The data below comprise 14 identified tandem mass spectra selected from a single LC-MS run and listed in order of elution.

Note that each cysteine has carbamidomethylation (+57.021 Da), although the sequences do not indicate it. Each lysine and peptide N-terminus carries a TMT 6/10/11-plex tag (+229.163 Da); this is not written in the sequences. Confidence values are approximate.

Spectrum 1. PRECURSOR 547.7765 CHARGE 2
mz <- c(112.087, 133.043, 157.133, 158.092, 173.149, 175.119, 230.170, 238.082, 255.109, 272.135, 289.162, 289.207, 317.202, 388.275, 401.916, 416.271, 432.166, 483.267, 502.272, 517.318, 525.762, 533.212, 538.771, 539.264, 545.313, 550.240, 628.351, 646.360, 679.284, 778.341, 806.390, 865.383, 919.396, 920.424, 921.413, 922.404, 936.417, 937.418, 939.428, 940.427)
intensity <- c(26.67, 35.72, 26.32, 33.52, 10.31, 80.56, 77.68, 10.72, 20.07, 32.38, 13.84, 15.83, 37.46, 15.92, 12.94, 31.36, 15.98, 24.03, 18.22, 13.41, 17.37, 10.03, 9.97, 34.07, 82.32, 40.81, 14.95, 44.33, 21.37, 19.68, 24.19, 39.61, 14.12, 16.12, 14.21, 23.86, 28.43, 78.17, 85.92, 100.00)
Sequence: SVETCNR - 0.99
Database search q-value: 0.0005
Order not fixed by the main ion series: none
Peak identities:
| m/z | ion |
|---|---|
| 112.087 | imm R-17 |
| 133.043 | imm C(cam) |
| 158.092 | y_1-17 |
| 175.119 | y_1 |
| 230.170 | tag ion |
| 272.135 | y_2-17 |
| 289.162 | y_2 |
| 289.207 | a_1 |
| 317.202 | b_1 |
| 388.275 | a_2 |
| 416.271 | b_2 |
| 432.166 | y_3-17 |
| 517.318 | a_3 |
| 533.212 | y_4-17 |
| 538.771 | precursor-18^2 |
| 539.264 | precursor-17^2 |
| 545.313 | b_3 |
| 550.240 | y_4 |
| 628.351 | b_4-18 |
| 646.360 | b_4 |
| 679.284 | y_5 |
| 806.390 | b_5 |

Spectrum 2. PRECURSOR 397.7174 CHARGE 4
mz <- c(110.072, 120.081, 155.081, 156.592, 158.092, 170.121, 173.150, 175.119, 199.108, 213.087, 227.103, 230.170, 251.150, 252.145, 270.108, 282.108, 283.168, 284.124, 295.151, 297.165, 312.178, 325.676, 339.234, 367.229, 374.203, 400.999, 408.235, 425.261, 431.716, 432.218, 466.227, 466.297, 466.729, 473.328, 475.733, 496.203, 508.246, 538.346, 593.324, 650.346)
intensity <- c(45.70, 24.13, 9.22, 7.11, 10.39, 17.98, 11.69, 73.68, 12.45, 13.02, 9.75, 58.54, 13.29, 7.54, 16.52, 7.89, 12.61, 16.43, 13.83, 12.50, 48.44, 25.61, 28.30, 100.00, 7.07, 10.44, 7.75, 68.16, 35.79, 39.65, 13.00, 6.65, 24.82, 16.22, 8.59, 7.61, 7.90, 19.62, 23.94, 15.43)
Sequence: HPEGPDSTILHR - 0.99
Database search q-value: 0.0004
Taxon: Rattus norvegicus
Order not fixed by the main ion series: P2-E3, S7-T8
Peak identities:
| m/z | ion |
|---|---|
| 110.072 | imm H |
| 155.081 | GP internal |
| 156.592 | y_2^2 |
| 158.092 | y_1-17 |
| 175.119 | y_1 |
| 199.108 | PE-28 internal |
| 213.087 | PD internal |
| 227.103 | PE internal |
| 230.170 | tag ion |
| 251.150 | LH internal |
| 270.108 | GPD internal |
| 284.124 | PEG internal |
| 295.151 | y_2-17 |
| 297.165 | b_3^2 |
| 312.178 | y_2 |
| 325.676 | b_4^2 |
| 339.234 | a_1 |
| 367.229 | b_1 |
| 374.203 | b_5^2 |
| 408.235 | y_3-17 |
| 425.261 | y_3 |
| 431.716 | b_6^2 |
| 432.218 | b_6^2 13C |
| 466.227 | b_7-18^2 |
| 496.203 | PEGPD internal |
| 538.346 | y_4 |
| 593.324 | b_3 |
| 650.346 | b_4 |

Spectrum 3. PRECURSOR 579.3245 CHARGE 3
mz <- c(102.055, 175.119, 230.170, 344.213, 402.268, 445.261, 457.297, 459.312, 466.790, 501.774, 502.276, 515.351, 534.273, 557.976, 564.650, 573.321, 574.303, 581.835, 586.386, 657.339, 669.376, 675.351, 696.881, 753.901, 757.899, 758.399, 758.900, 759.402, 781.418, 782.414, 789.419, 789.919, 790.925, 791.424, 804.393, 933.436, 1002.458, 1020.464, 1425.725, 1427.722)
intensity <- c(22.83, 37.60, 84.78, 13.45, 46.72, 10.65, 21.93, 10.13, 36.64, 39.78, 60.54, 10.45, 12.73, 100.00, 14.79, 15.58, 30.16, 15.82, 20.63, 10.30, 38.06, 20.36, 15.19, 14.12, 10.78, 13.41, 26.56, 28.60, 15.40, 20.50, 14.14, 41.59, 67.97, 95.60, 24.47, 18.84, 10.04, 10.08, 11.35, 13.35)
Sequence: NTETEESLAKR - 0.99
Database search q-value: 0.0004
Taxon: Rattus norvegicus
Order not fixed by the main ion series: L8-K10
Peak identities:
| m/z | ion |
|---|---|
| 102.055 | imm E |
| 175.119 | y_1 |
| 230.170 | tag ion |
| 344.213 | b_1 |
| 402.268 | y_5^2 |
| 445.261 | b_2 |
| 466.790 | y_6^2 |
| 515.351 | y_2-17 |
| 573.321 | precursor-18^3 |
| 574.303 | b_3 |
| 581.835 | y_8^2 |
| 586.386 | y_3-17 |
| 657.339 | b_4-18 |
| 675.351 | b_4 |
| 696.881 | y_10^2 |
| 804.393 | b_5 |
| 933.436 | b_6 |
| 1002.458 | b_7-18 |
| 1020.464 | b_7 |

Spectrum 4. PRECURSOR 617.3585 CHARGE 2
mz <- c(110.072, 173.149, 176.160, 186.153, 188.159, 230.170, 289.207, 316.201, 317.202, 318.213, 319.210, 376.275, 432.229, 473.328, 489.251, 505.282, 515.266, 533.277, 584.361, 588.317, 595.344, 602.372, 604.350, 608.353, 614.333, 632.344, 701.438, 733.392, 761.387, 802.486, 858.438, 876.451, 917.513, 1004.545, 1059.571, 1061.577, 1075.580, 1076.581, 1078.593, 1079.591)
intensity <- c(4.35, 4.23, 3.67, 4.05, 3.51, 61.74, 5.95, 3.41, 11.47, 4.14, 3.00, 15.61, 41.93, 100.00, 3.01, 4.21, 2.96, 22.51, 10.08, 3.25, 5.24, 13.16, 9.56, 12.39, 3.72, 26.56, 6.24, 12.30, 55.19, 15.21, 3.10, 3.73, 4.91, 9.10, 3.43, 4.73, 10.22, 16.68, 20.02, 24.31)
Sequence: SDTVEPK - 0.99
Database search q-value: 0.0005
Order not fixed by the main ion series: none
Peak identities:
| m/z | ion |
|---|---|
| 230.170 | tag ion |
| 289.207 | a_1 |
| 317.202 | b_1 |
| 376.275 | y_1 |
| 432.229 | b_2 |
| 473.328 | y_2 |
| 505.282 | a_3 |
| 515.266 | b_3-18 |
| 533.277 | b_3 |
| 584.361 | y_3-18 |
| 602.372 | y_3 |
| 604.350 | a_4 |
| 608.353 | precursor-18^2 |
| 614.333 | b_4-18 |
| 632.344 | b_4 |
| 701.438 | y_4 |
| 733.392 | a_5 |
| 761.387 | b_5 |
| 802.486 | y_5 |
| 858.438 | b_6 |
| 917.513 | y_6 |

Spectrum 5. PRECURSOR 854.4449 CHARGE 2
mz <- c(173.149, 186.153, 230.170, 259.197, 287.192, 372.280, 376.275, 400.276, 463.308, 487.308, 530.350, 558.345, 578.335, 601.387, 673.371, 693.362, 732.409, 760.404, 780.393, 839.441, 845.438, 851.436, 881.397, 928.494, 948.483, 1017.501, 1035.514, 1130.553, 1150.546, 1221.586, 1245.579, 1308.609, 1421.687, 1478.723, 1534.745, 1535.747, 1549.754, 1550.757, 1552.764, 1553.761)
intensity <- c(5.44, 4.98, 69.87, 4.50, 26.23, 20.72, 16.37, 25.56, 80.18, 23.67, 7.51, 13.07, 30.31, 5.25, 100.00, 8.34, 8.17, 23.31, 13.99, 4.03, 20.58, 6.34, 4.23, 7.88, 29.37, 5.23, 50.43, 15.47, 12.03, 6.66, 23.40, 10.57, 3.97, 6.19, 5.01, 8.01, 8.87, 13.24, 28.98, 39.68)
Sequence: GLSADSPASDDSK - 0.99
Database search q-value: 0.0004
Order not fixed by the main ion series: none
Peak identities:
| m/z | ion |
|---|---|
| 230.170 | tag ion |
| 259.197 | a_1 |
| 287.192 | b_1 |
| 372.280 | a_2 |
| 376.275 | y_1 |
| 400.276 | b_2 |
| 463.308 | y_2 |
| 487.308 | b_3 |
| 530.350 | a_4 |
| 558.345 | b_4 |
| 578.335 | y_3 |
| 673.371 | b_5 |
| 693.362 | y_4 |
| 732.409 | a_6 |
| 760.404 | b_6 |
| 780.393 | y_5 |
| 839.441 | b_7-18 |
| 845.438 | precursor-18^2 |
| 851.436 | y_6 |
| 928.494 | b_8 |
| 948.483 | y_7 |
| 1017.501 | y_8-18 |
| 1035.514 | y_8 |
| 1130.553 | b_10 |
| 1150.546 | y_9 |
| 1221.586 | y_10 |
| 1245.579 | b_11 |
| 1308.609 | y_11 |
| 1421.687 | y_12 |

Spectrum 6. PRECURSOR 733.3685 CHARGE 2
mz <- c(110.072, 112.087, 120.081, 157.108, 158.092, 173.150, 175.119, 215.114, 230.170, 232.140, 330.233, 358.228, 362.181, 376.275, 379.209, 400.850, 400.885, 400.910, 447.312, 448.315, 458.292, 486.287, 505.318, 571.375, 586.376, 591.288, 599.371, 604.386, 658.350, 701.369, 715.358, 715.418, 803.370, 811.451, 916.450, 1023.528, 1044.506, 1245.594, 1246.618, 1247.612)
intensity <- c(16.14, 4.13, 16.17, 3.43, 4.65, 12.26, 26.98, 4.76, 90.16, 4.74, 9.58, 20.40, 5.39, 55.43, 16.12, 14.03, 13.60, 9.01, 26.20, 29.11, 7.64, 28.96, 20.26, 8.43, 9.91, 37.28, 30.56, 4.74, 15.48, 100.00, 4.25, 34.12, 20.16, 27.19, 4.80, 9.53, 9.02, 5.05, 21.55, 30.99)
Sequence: QQLPDM(ox)EFGR - 0.99
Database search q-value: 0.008
Taxon: Rattus norvegicus
Order not fixed by the main ion series: P4-D5, M6-E7
Peak identities:
| m/z | ion |
|---|---|
| 112.087 | imm R-17 |
| 120.081 | imm F |
| 157.108 | y_1-18 |
| 158.092 | y_1-17 |
| 175.119 | y_1 |
| 215.114 | y_2-17 |
| 230.170 | tag ion |
| 232.140 | y_2 |
| 330.233 | a_1 |
| 358.228 | b_1 |
| 362.181 | y_3-17 |
| 379.209 | y_3 |
| 458.292 | a_2 |
| 486.287 | b_2 |
| 571.375 | a_3 |
| 591.288 | y_5-64 |
| 599.371 | b_3 |
| 701.369 | precursor-64^2 |
| 803.370 | y_7-64 |
| 811.451 | b_5 |
| 916.450 | y_8-64 |
| 1023.528 | b_7-64 |
| 1044.506 | y_9-64 |

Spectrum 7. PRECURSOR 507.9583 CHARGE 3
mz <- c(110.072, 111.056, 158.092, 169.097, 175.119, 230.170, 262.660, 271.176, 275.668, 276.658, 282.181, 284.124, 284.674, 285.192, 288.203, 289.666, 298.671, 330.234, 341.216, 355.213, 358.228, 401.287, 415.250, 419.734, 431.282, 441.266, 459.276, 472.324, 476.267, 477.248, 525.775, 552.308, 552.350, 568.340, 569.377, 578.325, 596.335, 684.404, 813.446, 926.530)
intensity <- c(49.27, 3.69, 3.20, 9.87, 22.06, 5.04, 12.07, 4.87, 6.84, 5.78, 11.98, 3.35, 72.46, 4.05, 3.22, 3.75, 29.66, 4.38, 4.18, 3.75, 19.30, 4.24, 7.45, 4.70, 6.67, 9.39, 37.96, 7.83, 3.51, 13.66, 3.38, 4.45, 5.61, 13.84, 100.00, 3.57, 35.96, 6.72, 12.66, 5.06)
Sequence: QTHIEDPALIR - 0.99
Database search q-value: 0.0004
Order not fixed by the main ion series: none
Peak identities:
| m/z | ion |
|---|---|
| 110.072 | imm H |
| 158.092 | y_1-17 |
| 169.097 | PA internal |
| 175.119 | y_1 |
| 230.170 | tag ion |
| 271.176 | y_2-17 |
| 282.181 | PAL internal |
| 284.124 | DPA internal |
| 285.192 | y_5^2 |
| 288.203 | y_2 |
| 289.666 | b_3-18^2 |
| 298.671 | b_3^2 |
| 330.234 | a_1 |
| 355.213 | b_4^2 |
| 358.228 | b_1 |
| 401.287 | y_3 |
| 419.734 | b_5^2 |
| 431.282 | a_2 |
| 441.266 | b_2-18 |
| 459.276 | b_2 |
| 472.324 | y_4 |
| 477.248 | b_6^2 |
| 525.775 | b_7^2 |
| 552.350 | y_5-17 |
| 568.340 | a_3 |
| 569.377 | y_5 |
| 578.325 | b_3-18 |
| 596.335 | b_3 |
| 684.404 | y_6 |
| 813.446 | y_7 |
| 926.530 | y_8 |

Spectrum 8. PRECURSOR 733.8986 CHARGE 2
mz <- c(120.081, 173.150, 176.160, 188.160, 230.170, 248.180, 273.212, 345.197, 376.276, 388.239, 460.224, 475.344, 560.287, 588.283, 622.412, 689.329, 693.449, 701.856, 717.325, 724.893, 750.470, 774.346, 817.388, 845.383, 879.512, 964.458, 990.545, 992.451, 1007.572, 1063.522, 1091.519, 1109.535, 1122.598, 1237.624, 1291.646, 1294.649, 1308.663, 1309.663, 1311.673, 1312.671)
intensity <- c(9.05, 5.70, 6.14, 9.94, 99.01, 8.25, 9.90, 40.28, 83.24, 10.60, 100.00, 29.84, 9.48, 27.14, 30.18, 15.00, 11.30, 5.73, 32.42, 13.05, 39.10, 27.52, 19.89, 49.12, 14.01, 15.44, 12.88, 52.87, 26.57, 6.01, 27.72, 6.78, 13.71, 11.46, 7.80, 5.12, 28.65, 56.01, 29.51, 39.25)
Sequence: DDQEGAFVK - 0.99
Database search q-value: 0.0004
Taxon: Rattus norvegicus
Order not fixed by the main ion series: none
Peak identities:
| m/z | ion |
|---|---|
| 120.081 | imm F |
| 230.170 | tag ion |
| 345.197 | b_1 |
| 376.276 | y_1 |
| 460.224 | b_2 |
| 475.344 | y_2 |
| 560.287 | a_3 |
| 588.283 | b_3 |
| 622.412 | y_3 |
| 689.329 | a_4 |
| 693.449 | y_4 |
| 717.325 | b_4 |
| 724.893 | precursor-18^2 |
| 750.470 | y_5 |
| 774.346 | b_5 |
| 817.388 | a_6 |
| 845.383 | b_6 |
| 879.512 | y_6 |
| 964.458 | a_7 |
| 990.545 | y_7-17 |
| 992.451 | b_7 |
| 1007.572 | y_7 |
| 1063.522 | a_8 |
| 1091.519 | b_8 |
| 1122.598 | y_8 |

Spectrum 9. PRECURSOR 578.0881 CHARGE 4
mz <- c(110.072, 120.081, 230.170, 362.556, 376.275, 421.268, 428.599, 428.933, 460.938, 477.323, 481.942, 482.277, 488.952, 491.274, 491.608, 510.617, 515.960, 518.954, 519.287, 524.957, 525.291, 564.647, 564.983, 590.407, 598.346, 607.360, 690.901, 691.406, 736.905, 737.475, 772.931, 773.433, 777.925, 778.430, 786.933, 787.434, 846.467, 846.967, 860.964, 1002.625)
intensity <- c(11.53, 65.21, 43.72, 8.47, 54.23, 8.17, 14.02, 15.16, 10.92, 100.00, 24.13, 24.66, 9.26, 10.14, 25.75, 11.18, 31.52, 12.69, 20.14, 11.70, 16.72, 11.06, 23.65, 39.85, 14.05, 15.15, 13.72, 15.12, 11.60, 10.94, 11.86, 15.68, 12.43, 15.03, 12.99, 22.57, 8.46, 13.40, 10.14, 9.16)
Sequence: DRKPEQVCTFITK - 0.90
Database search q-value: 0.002
Taxon: Rattus norvegicus
Order not fixed by the main ion series: D1-C8
Peak identities:
| m/z | ion |
|---|---|
| 120.081 | imm F |
| 230.170 | tag ion |
| 376.275 | y_1 |
| 421.268 | b_3-17^2 |
| 477.323 | y_2 |
| 491.274 | b_8^3 |
| 524.957 | b_9^3 |
| 525.291 | b_9^3 13C |
| 590.407 | y_3 |
| 598.346 | b_6-17^2 |
| 737.475 | y_4 |
| 777.925 | b_9-18^2 |
| 778.430 | b_9-18^2 13C |
| 786.933 | b_9^2 |
| 787.434 | b_9^2 13C |

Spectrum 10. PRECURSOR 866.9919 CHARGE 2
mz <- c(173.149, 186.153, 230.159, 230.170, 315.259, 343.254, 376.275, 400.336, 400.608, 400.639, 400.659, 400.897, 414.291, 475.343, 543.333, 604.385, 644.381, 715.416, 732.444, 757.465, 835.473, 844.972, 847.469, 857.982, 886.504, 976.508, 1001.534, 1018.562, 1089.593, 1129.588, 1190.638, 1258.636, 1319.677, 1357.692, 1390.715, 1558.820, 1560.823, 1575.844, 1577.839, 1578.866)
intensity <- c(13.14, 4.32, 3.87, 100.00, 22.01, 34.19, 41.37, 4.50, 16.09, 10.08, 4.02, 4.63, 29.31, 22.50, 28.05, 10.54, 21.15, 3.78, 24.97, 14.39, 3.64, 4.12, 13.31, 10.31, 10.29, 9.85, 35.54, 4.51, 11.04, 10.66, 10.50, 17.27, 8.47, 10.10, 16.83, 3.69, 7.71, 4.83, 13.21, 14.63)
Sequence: LAETLEDQEVK - 0.99
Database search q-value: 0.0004
Taxon: Rattus norvegicus
Order not fixed by the main ion series: none
Peak identities:
| m/z | ion |
|---|---|
| 230.170 | tag ion |
| 315.259 | a_1 |
| 343.254 | b_1 |
| 376.275 | y_1 |
| 414.291 | b_2 |
| 475.343 | y_2 |
| 543.333 | b_3 |
| 604.385 | y_3 |
| 644.381 | b_4 |
| 715.416 | y_4-17 |
| 732.444 | y_4 |
| 757.465 | b_5 |
| 847.469 | y_5 |
| 857.982 | precursor-18^2 |
| 886.504 | b_6 |
| 976.508 | y_6 |
| 1001.534 | b_7 |
| 1089.593 | y_7 |
| 1129.588 | b_8 |
| 1190.638 | y_8 |
| 1258.636 | b_9 |
| 1319.677 | y_9 |
| 1357.692 | b_10 |
| 1390.715 | y_10 |

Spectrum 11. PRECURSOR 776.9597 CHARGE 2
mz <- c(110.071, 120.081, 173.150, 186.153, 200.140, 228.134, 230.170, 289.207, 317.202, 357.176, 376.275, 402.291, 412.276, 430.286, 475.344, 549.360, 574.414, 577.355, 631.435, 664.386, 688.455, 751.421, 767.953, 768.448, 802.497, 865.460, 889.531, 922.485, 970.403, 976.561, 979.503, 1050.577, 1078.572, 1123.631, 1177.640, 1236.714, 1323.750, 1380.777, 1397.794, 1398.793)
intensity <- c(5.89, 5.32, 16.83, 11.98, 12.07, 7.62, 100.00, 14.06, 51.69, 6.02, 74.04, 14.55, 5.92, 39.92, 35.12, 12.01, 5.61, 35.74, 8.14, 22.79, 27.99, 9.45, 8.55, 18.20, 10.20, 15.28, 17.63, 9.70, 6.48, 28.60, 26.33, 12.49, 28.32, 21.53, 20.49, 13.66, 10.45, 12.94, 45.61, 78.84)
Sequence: SLFSSNGGVVK - 0.99
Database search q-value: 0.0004
Taxon: Rattus norvegicus
Order not fixed by the main ion series: none
Peak identities:
| m/z | ion |
|---|---|
| 120.081 | imm F |
| 230.170 | tag ion |
| 289.207 | a_1 |
| 317.202 | b_1 |
| 376.275 | y_1 |
| 402.291 | a_2 |
| 412.276 | b_2-18 |
| 430.286 | b_2 |
| 475.344 | y_2 |
| 549.360 | a_3 |
| 574.414 | y_3 |
| 577.355 | b_3 |
| 631.435 | y_4 |
| 664.386 | b_4 |
| 688.455 | y_5 |
| 751.421 | b_5 |
| 767.953 | precursor-18^2 |
| 768.448 | precursor-17^2 |
| 802.497 | y_6 |
| 865.460 | b_6 |
| 889.531 | y_7 |
| 922.485 | b_7 |
| 976.561 | y_8 |
| 979.503 | b_8 |
| 1050.577 | a_9 |
| 1078.572 | b_9 |
| 1123.631 | y_9 |
| 1177.640 | b_10 |
| 1236.714 | y_10 |

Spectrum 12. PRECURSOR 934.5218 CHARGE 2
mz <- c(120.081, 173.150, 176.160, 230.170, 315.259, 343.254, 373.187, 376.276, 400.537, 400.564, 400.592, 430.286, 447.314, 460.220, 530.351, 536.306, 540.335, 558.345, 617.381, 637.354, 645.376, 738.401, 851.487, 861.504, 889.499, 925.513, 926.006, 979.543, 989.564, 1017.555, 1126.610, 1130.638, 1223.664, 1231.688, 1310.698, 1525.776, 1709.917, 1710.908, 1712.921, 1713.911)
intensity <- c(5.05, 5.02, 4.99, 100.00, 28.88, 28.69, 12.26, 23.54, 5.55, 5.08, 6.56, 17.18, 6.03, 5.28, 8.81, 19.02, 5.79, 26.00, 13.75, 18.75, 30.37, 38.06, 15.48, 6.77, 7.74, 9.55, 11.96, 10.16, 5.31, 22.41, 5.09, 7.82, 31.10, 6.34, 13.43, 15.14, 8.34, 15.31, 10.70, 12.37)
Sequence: ISQSPFQITTCK - 0.99
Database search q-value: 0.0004
Order not fixed by the main ion series: none
Peak identities:
| m/z | ion |
|---|---|
| 120.081 | imm F |
| 230.170 | tag ion |
| 315.259 | a_1 |
| 343.254 | b_1 |
| 373.187 | PFQ internal |
| 376.276 | y_1 |
| 430.286 | b_2 |
| 460.220 | QSPF internal |
| 530.351 | a_3 |
| 536.306 | y_2 |
| 540.335 | b_3-18 |
| 558.345 | b_3 |
| 617.381 | a_4 |
| 637.354 | y_3 |
| 645.376 | b_4 |
| 738.401 | y_4 |
| 851.487 | y_5 |
| 861.504 | a_6 |
| 889.499 | b_6 |
| 925.513 | precursor-18^2 |
| 926.006 | precursor-17^2 |
| 979.543 | y_6 |
| 989.564 | a_7 |
| 1017.555 | b_7 |
| 1126.610 | y_7 |
| 1130.638 | b_8 |
| 1223.664 | y_8 |
| 1231.688 | b_9 |
| 1310.698 | y_9 |
| 1525.776 | y_11 |

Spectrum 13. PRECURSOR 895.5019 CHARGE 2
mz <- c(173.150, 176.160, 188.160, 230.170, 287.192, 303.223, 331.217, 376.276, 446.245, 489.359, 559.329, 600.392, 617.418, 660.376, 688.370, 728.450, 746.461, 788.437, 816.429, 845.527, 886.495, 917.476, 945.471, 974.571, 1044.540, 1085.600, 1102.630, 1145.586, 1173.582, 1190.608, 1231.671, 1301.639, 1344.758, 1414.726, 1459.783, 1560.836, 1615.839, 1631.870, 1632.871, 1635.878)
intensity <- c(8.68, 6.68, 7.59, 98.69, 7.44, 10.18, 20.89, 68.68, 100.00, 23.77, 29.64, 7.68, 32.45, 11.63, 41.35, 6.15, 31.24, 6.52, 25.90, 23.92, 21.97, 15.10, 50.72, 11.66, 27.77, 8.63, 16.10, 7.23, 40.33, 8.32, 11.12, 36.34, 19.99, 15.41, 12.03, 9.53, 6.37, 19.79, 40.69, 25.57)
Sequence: TDLEQEVEQLK - 0.99
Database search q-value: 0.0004
Order not fixed by the main ion series: none
Peak identities:
| m/z | ion |
|---|---|
| 230.170 | tag ion |
| 303.223 | a_1 |
| 331.217 | b_1 |
| 376.276 | y_1 |
| 446.245 | b_2 |
| 489.359 | y_2 |
| 559.329 | b_3 |
| 600.392 | y_3-17 |
| 617.418 | y_3 |
| 660.376 | a_4 |
| 688.370 | b_4 |
| 728.450 | y_4-18 |
| 746.461 | y_4 |
| 788.437 | a_5 |
| 816.429 | b_5 |
| 845.527 | y_5 |
| 886.495 | precursor-18^2 |
| 917.476 | a_6 |
| 945.471 | b_6 |
| 974.571 | y_6 |
| 1044.540 | b_7 |
| 1085.600 | y_7-17 |
| 1102.630 | y_7 |
| 1145.586 | a_8 |
| 1173.582 | b_8 |
| 1231.671 | y_8 |
| 1301.639 | b_9 |
| 1344.758 | y_9 |
| 1414.726 | b_10 |
| 1459.783 | y_10 |

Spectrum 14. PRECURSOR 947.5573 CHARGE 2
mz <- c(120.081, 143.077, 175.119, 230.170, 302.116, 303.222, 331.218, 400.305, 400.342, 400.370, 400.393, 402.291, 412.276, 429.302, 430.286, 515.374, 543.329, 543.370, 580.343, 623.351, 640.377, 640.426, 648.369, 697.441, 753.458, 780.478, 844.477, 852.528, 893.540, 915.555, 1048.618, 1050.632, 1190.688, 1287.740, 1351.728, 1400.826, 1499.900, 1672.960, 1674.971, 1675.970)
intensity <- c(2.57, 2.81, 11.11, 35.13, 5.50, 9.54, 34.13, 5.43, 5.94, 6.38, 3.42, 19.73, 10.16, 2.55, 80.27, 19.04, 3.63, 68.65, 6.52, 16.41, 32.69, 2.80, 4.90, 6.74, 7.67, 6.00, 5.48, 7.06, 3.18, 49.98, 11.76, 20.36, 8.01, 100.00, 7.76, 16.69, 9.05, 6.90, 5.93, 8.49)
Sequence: TVIPGM(ox)PTVIPPGLTR - 0.99
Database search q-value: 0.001
Taxon: Rattus norvegicus
Order not fixed by the main ion series: P7-T8, P12-T15
Peak identities:
| m/z | ion |
|---|---|
| 175.119 | y_1 |
| 230.170 | tag ion |
| 302.116 | PGM(ox) internal |
| 303.222 | a_1 |
| 331.218 | b_1 |
| 402.291 | a_2 |
| 412.276 | b_2-18 |
| 430.286 | b_2 |
| 515.374 | a_3 |
| 543.329 | y_5 |
| 543.370 | b_3 |
| 623.351 | y_6-17 |
| 640.377 | y_6 |
| 640.426 | b_4 |
| 697.441 | b_5 |
| 753.458 | y_7 |
| 780.478 | b_6-64 |
| 844.477 | b_6 |
| 852.528 | y_8 |
| 915.555 | precursor-64^2 |
| 1050.632 | y_10 |
| 1190.688 | y_12-64 |
| 1287.740 | y_13-64 |
| 1351.728 | y_13 |
| 1400.826 | y_14-64 |
| 1499.900 | y_15-64 |

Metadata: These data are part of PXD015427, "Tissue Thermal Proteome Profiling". This sample is of Rattus norvegicus origin. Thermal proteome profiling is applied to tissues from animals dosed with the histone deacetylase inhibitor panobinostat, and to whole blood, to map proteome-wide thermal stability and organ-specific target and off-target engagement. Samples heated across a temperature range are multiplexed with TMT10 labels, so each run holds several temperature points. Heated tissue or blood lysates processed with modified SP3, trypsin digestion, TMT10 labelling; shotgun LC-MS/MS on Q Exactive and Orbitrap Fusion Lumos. Protease: trypsin. Precursor fragmentation: HCD.